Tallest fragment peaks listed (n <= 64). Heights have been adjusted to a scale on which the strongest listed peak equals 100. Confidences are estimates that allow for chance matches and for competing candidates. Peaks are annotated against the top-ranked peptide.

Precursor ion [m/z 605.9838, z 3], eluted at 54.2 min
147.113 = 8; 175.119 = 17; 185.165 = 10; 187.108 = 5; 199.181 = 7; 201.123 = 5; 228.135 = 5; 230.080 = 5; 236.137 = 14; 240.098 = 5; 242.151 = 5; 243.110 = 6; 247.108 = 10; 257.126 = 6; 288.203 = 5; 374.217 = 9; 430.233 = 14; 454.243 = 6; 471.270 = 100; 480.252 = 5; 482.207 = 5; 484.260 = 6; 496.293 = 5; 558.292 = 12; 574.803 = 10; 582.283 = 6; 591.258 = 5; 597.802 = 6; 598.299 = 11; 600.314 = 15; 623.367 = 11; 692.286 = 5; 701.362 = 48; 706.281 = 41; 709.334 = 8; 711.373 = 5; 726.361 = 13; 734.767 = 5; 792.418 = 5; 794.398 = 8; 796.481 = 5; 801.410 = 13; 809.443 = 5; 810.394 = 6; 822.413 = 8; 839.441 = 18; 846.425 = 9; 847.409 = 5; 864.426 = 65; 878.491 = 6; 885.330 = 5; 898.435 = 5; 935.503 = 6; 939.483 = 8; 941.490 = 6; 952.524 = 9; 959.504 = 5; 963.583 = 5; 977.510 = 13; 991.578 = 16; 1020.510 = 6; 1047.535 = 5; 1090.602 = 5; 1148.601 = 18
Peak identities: y1+ +R (175.119), y4+ +GAA (374.217), y5+ +P (471.270), y5++ (236.137), y6+ +E (600.314), y7+ +T (701.362), y8+ +Y (864.426), y9+ +L (977.510), y10+ +L (1090.602), b3+ +GGQ (243.110), b6+ +QQV (598.299), b7+ +Q (726.361), b8+ +L (839.441), b9+ +L (952.524), y5-NH3+ (454.243), y9-H2O+ (959.504), y9-H2O++ (480.252), b5-NH3+ (482.207), b7-NH3+ (709.334), b8-NH3+ (822.413), b9-NH3+ (935.503), int(QV) (228.135), int(QL) (242.151), int(QQ) (257.126)
Assignment: GGQQQVQLLYTEPGAAR (almost certain, 99%)
Modified residues: none
Formula: C78H126N24O26
Theoretical neutral mass: 1814.9275 Da
Precursor error: +1.1 ppm
Explained intensity: 55%
Backbone bonds with an ion: 10 of 16
Neutral mass: 1814.930 Da

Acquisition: Sample: Sus scrofa. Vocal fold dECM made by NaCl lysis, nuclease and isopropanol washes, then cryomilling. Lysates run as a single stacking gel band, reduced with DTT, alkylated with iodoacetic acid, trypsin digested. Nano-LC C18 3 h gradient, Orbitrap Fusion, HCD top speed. The sample: material: vocal fold; treatment: decellularized. Proteolysis was carried out with trypsin. Acquisition instrument: Orbitrap Fusion.